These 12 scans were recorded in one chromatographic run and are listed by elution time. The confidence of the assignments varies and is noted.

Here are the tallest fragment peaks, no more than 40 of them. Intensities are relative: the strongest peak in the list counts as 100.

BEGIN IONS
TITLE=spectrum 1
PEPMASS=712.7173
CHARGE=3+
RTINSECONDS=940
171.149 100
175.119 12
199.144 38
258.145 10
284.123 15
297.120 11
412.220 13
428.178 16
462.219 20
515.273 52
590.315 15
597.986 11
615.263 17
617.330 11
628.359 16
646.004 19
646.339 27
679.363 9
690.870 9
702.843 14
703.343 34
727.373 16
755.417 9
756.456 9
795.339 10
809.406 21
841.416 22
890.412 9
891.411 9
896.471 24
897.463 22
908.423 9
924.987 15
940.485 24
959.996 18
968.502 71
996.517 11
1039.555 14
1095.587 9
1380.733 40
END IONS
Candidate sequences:
- VVSGPGEKPMIVVNHKGEEK at M+2 [99%]
Peak labels: a2 (171.149), b2 (199.144), y2-H2O (258.145), internal PGE (284.123), internal PGEK (412.220), y4 (462.219), y5 (590.315), y18+++ (646.004), y18+++ M+1 (646.339), y12++ (690.870), y6 (727.373), y7 (841.416), y16++ (896.471), y17++ (924.987), y8 (940.485), y18-NH3++ (959.996), y18++ (968.502), y9 (1039.555), b11 (1095.587), y12 (1380.733)

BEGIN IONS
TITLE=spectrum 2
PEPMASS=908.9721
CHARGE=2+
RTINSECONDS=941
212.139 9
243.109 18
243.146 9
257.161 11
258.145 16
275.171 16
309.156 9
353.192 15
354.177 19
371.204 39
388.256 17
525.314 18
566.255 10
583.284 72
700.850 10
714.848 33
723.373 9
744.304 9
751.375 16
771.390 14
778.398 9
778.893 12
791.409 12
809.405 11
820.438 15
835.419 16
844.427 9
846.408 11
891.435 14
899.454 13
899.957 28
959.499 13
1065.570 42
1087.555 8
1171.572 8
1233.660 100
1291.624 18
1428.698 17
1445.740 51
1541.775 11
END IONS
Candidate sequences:
- KNQPDPAPSENLHIQK at M+1 [99%]
Peak labels: internal NQ (243.109), b2 (243.146), y2-H2O (257.161), y2-NH3 (258.145), y2 (275.171), b3-H2O (353.192), b3-NH3 (354.177), b3 (371.204), y3 (388.256), y4 (525.314), b5-NH3 (566.255), b5 (583.284), b13++ (714.848), y13++ (723.373), b7 (751.375), b14++ (771.390), y14-H2O++ (778.398), y14-NH3++ (778.893), b15++ (835.419), y15++ (844.427), precursor-NH3++ (899.957), y9 (1065.570), y11 (1233.660), b12 (1291.624), b13 (1428.698), y13 (1445.740), b14 (1541.775)

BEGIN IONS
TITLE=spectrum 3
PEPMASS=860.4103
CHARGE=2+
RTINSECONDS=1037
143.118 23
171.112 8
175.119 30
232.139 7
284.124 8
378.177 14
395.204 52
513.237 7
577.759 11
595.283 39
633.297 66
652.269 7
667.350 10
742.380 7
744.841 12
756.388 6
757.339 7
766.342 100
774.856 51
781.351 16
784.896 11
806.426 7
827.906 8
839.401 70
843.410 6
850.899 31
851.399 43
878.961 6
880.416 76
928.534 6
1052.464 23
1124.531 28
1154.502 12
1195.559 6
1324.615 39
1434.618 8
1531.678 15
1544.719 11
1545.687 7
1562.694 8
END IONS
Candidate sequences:
- GIPGEGRGDVGEAEYGR at M+1 [99%]
Peak labels: a2 (143.118), b2 (171.112), y1 (175.119), y2 (232.139), internal PGE (284.124), y3-NH3 (378.177), y3 (395.204), y5 (595.283), y12++ (633.297), b7 (667.350), y15-NH3++ (766.342), y15++ (774.856), y7 (781.351), b9 (839.401), precursor-H2O++ (850.899), precursor-NH3++ (851.399), y8 (880.416), y10 (1052.464), b12 (1124.531), b13 (1195.559), b14 (1324.615), y14-NH3 (1434.618), y15-NH3 (1531.678)

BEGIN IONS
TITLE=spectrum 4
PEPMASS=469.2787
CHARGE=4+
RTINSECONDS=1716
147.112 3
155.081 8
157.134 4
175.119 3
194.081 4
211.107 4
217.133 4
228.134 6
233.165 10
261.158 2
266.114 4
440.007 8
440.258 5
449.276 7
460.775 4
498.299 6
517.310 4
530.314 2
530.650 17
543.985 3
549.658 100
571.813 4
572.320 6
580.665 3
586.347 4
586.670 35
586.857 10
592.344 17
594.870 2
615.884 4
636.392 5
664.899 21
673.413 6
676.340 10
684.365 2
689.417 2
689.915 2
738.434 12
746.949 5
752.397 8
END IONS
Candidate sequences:
- VQGPFGVIRPPLRGQRP [90%]
Peak labels: internal GP (155.081), b2-NH3 (211.107), b2 (228.134), y12+++ (449.276), y8++ (460.775), y13+++ (498.299), y9-NH3++ (530.314), y14+++ (530.650), y15+++ (549.658), y10-NH3++ (586.857), y16+++ (592.344), y11-NH3++ (636.392), y12-NH3++ (664.899), y12++ (673.413), y13-NH3++ (738.434), y13++ (746.949)

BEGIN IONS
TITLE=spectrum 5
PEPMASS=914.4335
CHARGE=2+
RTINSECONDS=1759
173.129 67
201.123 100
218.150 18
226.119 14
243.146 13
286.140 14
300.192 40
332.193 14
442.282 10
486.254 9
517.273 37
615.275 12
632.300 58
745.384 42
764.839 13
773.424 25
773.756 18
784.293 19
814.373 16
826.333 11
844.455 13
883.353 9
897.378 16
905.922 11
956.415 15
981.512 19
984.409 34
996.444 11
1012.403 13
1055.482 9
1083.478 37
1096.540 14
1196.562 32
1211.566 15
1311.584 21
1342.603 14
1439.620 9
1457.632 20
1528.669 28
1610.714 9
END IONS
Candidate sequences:
- SLVADMDDHVLN[Deamidated]GQNKA [99%]
Peak labels: a2 (173.129), b2 (201.123), y2 (218.150), internal NK (243.146), internal VAD (286.140), b3 (300.192), y3 (332.193), b5 (486.254), y5 (517.273), y6-NH3 (615.275), y6 (632.300), y7 (745.384), y14++ (764.839), y15++ (814.373), y8 (844.455), precursor-NH3++ (905.922), a9 (956.415), y9 (981.512), b9 (984.409), a10 (1055.482), b10 (1083.478), y10 (1096.540), b11 (1196.562), y11 (1211.566), b12 (1311.584), y12 (1342.603), y13-H2O (1439.620), y13 (1457.632), y14 (1528.669), b15 (1610.714)

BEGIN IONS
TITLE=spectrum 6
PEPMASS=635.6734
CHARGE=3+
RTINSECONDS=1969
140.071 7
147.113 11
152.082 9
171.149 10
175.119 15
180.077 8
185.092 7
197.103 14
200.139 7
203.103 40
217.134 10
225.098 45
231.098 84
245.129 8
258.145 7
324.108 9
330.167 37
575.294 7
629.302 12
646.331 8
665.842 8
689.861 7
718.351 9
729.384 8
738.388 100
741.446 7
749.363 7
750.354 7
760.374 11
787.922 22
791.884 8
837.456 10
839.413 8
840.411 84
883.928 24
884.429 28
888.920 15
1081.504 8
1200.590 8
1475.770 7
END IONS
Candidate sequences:
- TEVVPTC[Carbamidomethyl]GRPLGLTFEK at M+1 [90%]
Peak labels: y1 (147.113), a2 (203.103), b2 (231.098), y2-H2O (258.145), b3 (330.167), y12++ (689.861), y13-H2O++ (729.384), y13++ (738.388), y14++ (787.922), y15++ (837.456), y13 (1475.770)

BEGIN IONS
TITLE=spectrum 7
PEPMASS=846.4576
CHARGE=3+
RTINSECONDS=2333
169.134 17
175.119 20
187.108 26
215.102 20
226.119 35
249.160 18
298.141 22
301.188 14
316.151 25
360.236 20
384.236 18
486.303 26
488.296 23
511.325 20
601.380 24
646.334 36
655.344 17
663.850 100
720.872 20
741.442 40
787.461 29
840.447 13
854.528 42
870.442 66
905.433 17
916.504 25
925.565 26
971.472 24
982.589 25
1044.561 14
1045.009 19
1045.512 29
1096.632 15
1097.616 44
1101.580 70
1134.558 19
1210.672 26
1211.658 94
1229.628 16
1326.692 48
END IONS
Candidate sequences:
- NLRPFLIAGNNPQGQEWLQGRK at M+1 [70%]
- NLRPFLIAGN[Deamidated]NPQGQEWLQGRK [15%]
A deamidated peptide is hard to tell from a heavier isotope of the unmodified one.
Peak labels, taking the likeliest candidate: internal PQ (226.119), y5++ (301.188), y3 (360.236), b3 (384.236), y4 (488.296), y5 (601.380), y11-NH3++ (655.344), y11++ (663.850), y12++ (720.872), b6 (741.442), y6 (787.461), precursor-NH3+++ (840.447), b7 (854.528), y7 (916.504), b8 (925.565), b9 (982.589), y8 (1044.561), b10 (1096.632), y9 (1101.580), b11 (1210.672), y21++ (1211.658), y10 (1229.628), y11 (1326.692)

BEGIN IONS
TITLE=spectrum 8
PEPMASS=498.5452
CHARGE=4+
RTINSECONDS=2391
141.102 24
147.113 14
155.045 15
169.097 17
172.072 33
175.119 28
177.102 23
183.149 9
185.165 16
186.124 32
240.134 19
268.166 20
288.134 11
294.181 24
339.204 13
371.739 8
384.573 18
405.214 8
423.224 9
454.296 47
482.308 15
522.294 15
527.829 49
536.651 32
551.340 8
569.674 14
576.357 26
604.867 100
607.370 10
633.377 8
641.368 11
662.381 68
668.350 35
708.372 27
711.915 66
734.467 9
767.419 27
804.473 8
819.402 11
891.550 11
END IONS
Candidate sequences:
- GNIVK[Carboxymethyl]VNGPFGVIRPPLR [70%]
Peak labels: b2-NH3 (155.045), b2 (172.072), y1 (175.119), y10+++ (384.573), y8++ (454.296), y4 (482.308), y9++ (527.829), y14+++ (536.651), y15+++ (569.674), y10++ (576.357), y11++ (604.867), y16+++ (607.370), y6-NH3 (734.467), y14++ (804.473)

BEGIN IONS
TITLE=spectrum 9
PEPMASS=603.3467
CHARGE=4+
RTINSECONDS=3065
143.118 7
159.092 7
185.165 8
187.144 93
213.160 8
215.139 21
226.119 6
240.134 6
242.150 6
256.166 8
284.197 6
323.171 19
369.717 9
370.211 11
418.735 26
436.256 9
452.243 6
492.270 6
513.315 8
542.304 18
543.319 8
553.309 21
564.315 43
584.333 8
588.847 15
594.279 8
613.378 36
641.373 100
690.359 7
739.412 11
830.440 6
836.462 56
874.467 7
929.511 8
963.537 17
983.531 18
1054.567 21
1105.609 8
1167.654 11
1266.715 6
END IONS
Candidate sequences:
- TLTEKPFGIGVVLAFPHDLNIK at M+1 [90%]
Peak labels: internal VL-CO (185.165), a2 (187.144), internal VL (213.160), b2 (215.139), internal GVV (256.166), internal VLA (284.197), y6++ (370.211), y7++ (418.735), y8++ (492.270), y10++ (584.333), internal PHDLNI (690.359), y6 (739.412), y7 (836.462), b8 (874.467), y8 (983.531), y9 (1054.567), y10 (1167.654), y11 (1266.715)

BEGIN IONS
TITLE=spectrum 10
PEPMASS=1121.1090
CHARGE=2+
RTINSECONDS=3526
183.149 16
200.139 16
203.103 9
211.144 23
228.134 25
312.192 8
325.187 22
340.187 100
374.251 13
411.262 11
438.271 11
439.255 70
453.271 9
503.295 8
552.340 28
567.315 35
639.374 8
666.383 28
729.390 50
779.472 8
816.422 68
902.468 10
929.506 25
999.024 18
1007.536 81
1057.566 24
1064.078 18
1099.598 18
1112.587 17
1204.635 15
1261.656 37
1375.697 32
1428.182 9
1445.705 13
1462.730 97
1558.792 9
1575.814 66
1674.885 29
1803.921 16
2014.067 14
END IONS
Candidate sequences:
- [Carbamyl]-ALPLEVISNGFQISPEEARK [85%]
Peak labels: internal LP-CO (183.149), a2 (200.139), internal LP (211.144), b2 (228.134), b3 (325.187), internal PLE (340.187), y3 (374.251), b4 (438.271), internal PLEV (439.255), internal LPLE (453.271), y4 (503.295), internal PLEVI (552.340), b5 (567.315), internal PLEVIS (639.374), b6 (666.383), y6 (729.390), b7 (779.472), y7 (816.422), y16++ (902.468), y8 (929.506), y18-NH3++ (999.024), y18++ (1007.536), y9 (1057.566), y19++ (1064.078), precursor-NH3++ (1112.587), y10 (1204.635), y11 (1261.656), y12 (1375.697), y13-NH3 (1445.705), y13 (1462.730), y14-NH3 (1558.792), y14 (1575.814), y15 (1674.885), y16 (1803.921), y18 (2014.067)

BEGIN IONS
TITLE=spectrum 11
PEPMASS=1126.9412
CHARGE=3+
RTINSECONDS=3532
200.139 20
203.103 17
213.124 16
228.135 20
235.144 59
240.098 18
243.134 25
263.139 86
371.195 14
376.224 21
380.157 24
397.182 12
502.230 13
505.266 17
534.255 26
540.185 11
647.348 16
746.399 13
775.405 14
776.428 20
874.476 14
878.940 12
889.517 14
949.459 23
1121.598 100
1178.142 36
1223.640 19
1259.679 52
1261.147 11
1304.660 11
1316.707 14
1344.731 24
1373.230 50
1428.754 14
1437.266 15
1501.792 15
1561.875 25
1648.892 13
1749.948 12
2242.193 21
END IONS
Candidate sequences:
- YVIEQGGLYLPTFFTSPKISYVVQGTGISGR at M+1 [99%]
Peak labels: internal VQ-CO (200.139), internal VQ (228.135), a2 (235.144), internal IE (243.134), b2 (263.139), internal IEQ (371.195), b3 (376.224), b4 (505.266), y7 (647.348), y8 (775.405), y9 (874.476), b20++ (1121.598), y22++ (1178.142), y12 (1223.640), y23++ (1259.679), y25++ (1344.731), y26++ (1373.230), y27-NH3++ (1428.754), y27++ (1437.266), y28++ (1501.792), y15 (1561.875), y16 (1648.892), y17 (1749.948), b20 (2242.193)

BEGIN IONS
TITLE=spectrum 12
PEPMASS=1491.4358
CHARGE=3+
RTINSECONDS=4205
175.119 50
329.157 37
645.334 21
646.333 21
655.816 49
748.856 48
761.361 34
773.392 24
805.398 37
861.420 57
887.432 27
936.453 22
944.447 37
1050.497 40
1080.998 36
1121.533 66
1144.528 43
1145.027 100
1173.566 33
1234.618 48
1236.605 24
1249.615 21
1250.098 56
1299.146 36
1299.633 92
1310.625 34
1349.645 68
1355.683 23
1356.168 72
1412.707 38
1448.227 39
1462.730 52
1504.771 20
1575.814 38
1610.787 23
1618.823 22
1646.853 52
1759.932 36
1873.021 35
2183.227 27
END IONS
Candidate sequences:
- RGDVFANTPGSAHWIYN[Deamidated]SGEQPLVIIALLDIANYQNQLDR at M+2 [90%]
Peak labels: y1 (175.119), b3 (329.157), y5 (645.334), b6 (646.333), b13++ (655.816), b14++ (748.856), y6 (773.392), b15++ (805.398), b8 (861.420), y7 (936.453), b17++ (944.447), y8 (1050.497), b20++ (1080.998), y9 (1121.533), b21++ (1145.027), b12 (1173.566), y10 (1234.618), b23++ (1250.098), b24++ (1299.633), b13 (1310.625), y11 (1349.645), b25++ (1356.168), b26++ (1412.707), b27++ (1448.227), y12 (1462.730), b28++ (1504.771), y13 (1575.814), b30++ (1618.823), y14 (1646.853), y15 (1759.932), y16 (1873.021)

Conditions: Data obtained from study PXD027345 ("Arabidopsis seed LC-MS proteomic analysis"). Sample from Arabidopsis thaliana. The study follows total protein levels in Arabidopsis seeds at five physiological stages of germination: dry seed and 6, 26, 48 and 72 hours after imbibition, each in three biological replicates. The proteome was compared with total and polysome-associated mRNA from the same extracts to test whether changes in polysome association precede changes in protein abundance. Sample details: strain: Columbia-0; material: germinating seeds; genotype: wild type; extract: total protein, chloroform/methanol precipitation, tryptic digest. Digestion: trypsin. Fragmentation by HCD; spectra measured on Q Exactive HF.